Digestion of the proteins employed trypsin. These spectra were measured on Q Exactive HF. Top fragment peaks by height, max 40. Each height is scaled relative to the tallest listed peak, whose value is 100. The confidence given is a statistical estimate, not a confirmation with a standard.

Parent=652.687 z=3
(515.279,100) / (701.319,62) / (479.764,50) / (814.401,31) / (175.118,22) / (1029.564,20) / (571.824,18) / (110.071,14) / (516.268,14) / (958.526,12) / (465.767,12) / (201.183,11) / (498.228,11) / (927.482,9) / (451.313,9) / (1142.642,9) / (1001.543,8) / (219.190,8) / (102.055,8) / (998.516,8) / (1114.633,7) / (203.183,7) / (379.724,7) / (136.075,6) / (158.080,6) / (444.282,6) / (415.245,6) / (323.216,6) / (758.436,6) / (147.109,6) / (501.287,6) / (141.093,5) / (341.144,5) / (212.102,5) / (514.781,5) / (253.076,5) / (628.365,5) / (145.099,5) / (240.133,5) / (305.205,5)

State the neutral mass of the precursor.
Neutral mass: 1955.039 Da; formula: (m/z − 1.00728) × 3.

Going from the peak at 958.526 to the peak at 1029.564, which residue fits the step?
Taking the difference yields 71.038, in agreement with alanine (A), residue mass 71.037.

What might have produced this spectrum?
(itraq8)-RPAEAEALLGEPNER [almost certain]

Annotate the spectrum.
102.055 imm(E) | 175.118 y1 | 212.102 int. PN | 341.144 int. EPN | 379.724 b4++ | 415.245 b5++ | 479.764 b6++ | 498.228 y4-NH3 | 515.279 b7++ | 571.824 b8++ | 628.365 b9++ | 701.319 y6 | 758.436 b4 | 814.401 y7 | 927.482 y8 | 958.526 b6 | 998.516 y9 | 1029.564 b7 | 1142.642 b8

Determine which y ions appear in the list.
y1, y6, y7, y8 and y9.

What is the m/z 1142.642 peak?
m/z: 1142.642 | Ion: b8 | Description: the first 8 residues (RPAEAEAL), charge 1+

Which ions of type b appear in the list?
b4, b5, b6, b7, b8 and b9.

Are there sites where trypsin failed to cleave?
No.